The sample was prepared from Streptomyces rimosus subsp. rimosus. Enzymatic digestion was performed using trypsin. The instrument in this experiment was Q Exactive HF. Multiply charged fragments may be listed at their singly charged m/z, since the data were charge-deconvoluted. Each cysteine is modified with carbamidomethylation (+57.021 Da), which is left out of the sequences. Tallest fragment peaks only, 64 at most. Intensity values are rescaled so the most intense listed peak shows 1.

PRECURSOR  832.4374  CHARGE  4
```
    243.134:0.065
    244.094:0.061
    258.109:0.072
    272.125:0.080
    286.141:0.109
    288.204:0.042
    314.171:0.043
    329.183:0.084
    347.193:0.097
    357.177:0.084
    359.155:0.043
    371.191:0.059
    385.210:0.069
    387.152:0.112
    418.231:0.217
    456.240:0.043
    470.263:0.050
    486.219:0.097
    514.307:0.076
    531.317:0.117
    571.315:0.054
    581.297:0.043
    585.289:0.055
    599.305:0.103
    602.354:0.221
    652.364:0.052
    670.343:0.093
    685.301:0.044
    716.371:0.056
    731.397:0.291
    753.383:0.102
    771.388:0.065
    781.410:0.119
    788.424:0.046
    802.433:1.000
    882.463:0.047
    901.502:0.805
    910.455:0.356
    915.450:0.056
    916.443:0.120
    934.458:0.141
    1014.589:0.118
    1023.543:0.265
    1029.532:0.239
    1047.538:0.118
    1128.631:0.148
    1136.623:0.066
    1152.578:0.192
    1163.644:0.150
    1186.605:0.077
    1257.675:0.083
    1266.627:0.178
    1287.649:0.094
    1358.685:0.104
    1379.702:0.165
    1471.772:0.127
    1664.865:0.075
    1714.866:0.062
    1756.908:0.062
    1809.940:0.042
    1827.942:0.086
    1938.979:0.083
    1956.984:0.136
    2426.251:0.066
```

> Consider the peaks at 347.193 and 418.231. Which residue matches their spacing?
With a residue mass of 71.037, alanine (A) matches the gap of 71.038.

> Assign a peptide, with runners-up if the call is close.
* AEGEVLATYLPKPLTDEELENLVAEAIAEAK	firm

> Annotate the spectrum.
{"y3": 347.193, "y4": 418.231, "y5": 531.317, "y6": 602.354, "y7": 731.397, "y8": 802.433, "y9": 901.502, "y10": 1014.589, "y11": 1128.631, "y12": 1257.675, "b3": 258.109, "b4": 387.152, "b5": 486.219, "b6": 599.305, "b7": 670.343, "b8": 771.388, "b9": 934.458, "b10": 1047.538, "b17": 1827.942, "b18": 1956.984, "b22": 2426.251, "y3-H2O": 329.183, "b6-H2O": 581.297, "b8-H2O": 753.383, "b9-H2O": 916.443, "b10-H2O": 1029.532, "b17-H2O": 1809.940, "b18-H2O": 1938.979, "a4": 359.155, "int(EL)": 243.134, "int(EN)": 244.094, "int(AEA)": 272.125, "int(GEV)": 286.141, "int(EAI)": 314.171, "int(LEN)": 357.177, "int(VAEA)": 371.191, "int(AEAI)": 385.210, "int(LENL)": 470.263, "int(PKPLTD)": 652.364}